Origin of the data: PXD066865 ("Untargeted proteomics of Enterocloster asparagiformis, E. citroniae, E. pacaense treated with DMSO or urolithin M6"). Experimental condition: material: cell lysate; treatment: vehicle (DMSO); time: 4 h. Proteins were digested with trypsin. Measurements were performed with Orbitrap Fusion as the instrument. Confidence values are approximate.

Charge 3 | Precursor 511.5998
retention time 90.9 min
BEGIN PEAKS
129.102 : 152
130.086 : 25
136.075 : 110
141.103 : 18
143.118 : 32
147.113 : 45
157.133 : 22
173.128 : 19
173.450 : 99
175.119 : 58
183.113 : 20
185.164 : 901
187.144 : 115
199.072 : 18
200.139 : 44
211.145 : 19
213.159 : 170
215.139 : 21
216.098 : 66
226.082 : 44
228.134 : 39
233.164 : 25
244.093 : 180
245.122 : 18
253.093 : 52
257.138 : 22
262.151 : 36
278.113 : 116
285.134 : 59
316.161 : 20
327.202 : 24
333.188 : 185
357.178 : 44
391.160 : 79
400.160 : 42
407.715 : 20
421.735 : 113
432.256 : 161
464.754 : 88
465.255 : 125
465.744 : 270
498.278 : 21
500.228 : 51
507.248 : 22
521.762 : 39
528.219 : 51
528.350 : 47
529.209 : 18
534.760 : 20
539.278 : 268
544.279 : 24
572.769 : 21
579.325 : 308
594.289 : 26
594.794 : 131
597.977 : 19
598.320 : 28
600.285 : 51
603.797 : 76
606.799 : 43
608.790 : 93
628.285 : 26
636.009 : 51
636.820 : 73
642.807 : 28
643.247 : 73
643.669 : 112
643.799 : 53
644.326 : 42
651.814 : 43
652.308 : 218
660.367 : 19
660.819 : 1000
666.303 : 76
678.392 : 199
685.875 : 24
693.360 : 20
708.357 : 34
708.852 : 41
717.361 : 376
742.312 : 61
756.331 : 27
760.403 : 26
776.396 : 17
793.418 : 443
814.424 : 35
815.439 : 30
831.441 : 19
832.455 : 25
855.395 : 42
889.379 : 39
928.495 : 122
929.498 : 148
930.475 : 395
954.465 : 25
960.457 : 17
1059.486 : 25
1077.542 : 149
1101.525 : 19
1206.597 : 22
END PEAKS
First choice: VINEFHDVFVASR (0.99)
Chemical formula: C70H105N19O20
Mass error: -0.5 ppm
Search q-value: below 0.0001
Residues whose order the peaks leave open: none
Ions assigned:
| m/z | ion |
|---|---|
| 175.119 | y1 +R |
| 262.151 | y2 +S |
| 333.188 | y3 +A |
| 432.256 | y4 +V |
| 579.325 | y5 +F |
| 678.392 | y6 +V |
| 793.418 | y7 +D |
| 930.475 | y8 +H |
| 465.744 | y8++ |
| 1077.542 | y9 +F |
| 539.278 | y9++ |
| 1206.597 | y10 +E |
| 603.797 | y10++ |
| 660.819 | y11++ +N |
| 717.361 | y12++ +I |
| 213.159 | b2 +VI |
| 327.202 | b3 +N |
| 855.395 | b7 |
| 954.465 | b8 +V |
| 1101.525 | b9 +F |
| 245.122 | y2-NH3 |
| 316.161 | y3-NH3 |
| 776.396 | y7-NH3 |
| 594.794 | y10-H2O++ |
| 651.814 | y11-H2O++ |
| 652.308 | y11-NH3++ |
| 708.357 | y12-H2O++ |
| 708.852 | y12-NH3++ |
| 185.164 | a2 |
| 200.139 | int. IN-CO |
| 216.098 | int. NE-CO |
| 226.082 | int. NE-H2O |
| 228.134 | int. IN |
| 244.093 | int. NE |
| 253.093 | int. HD |
| 257.138 | int. FH-CO |
| 285.134 | int. FH |
| 357.178 | int. INE |
| 391.160 | int. NEF |
| 400.160 | int. FHD |
| 528.219 | int. NEFH |